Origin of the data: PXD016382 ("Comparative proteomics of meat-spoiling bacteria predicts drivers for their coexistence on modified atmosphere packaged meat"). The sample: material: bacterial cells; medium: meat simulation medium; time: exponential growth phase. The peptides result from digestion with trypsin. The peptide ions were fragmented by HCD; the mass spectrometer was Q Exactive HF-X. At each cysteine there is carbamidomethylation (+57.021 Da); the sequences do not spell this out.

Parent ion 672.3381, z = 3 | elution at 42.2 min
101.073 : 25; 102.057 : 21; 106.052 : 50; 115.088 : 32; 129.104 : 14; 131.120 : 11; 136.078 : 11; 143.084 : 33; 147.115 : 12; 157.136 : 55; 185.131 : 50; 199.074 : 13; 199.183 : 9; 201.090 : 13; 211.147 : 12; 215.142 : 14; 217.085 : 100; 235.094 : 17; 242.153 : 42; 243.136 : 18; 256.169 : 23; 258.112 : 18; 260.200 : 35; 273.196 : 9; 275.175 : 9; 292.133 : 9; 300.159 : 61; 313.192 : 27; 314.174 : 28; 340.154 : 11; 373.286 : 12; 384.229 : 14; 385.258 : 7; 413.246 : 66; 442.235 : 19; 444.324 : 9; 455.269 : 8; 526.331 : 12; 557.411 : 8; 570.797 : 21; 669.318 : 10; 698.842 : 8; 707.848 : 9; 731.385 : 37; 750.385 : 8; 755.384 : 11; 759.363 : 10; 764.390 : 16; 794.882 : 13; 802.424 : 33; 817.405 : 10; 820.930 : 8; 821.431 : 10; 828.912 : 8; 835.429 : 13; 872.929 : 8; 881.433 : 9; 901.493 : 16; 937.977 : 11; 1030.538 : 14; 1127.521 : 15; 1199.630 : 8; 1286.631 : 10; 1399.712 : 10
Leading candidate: LAEIAYQVN[Deamidated]HETDNIGAR (prob. 0.35) or LAEIAYQVNHETDN[Deamidated]IGAR (prob. 0.15)
Measured neutral mass: 2013.992 Da
Fragment annotation under the best match:
* 1127.521 = y10
* 759.363 = y13^2
* 794.882 = y14^2
* 185.131 = b2
* 314.174 = b3
* 570.797 = b10^2
* 669.318 = y12-NH3^2
* 157.136 = a2
* 101.073 = imm Q
* 102.057 = imm E
* 136.078 = imm Y